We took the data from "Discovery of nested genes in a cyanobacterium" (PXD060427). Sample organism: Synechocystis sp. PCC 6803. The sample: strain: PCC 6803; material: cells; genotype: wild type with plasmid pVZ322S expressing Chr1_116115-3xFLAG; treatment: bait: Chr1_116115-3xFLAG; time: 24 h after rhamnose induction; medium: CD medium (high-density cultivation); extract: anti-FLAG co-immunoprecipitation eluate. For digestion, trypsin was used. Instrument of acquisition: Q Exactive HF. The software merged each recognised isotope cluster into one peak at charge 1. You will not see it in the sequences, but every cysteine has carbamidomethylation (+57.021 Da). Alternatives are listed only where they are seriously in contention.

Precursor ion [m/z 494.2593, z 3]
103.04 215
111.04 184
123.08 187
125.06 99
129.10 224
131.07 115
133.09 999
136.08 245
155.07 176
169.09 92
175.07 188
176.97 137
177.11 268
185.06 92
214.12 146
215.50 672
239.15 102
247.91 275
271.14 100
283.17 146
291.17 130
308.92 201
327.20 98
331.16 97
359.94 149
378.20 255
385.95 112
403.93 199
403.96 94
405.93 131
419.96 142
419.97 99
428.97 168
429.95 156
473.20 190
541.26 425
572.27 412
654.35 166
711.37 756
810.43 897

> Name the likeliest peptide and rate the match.
DSGVNVVVGLYSGSK, probability 0.99

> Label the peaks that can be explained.
y1-H2O (129.10); immonium Y (136.08); a2 (175.07); b2-H2O (185.06); int. VN (214.12); int. GVN (271.14); y3 (291.17); y4 (378.20); b5 (473.20); y5 (541.26); b6 (572.27); y6 (654.35); y7 (711.37); y8 (810.43)

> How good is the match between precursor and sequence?
-0.6 ppm, based on a calculated m/z of 494.2596.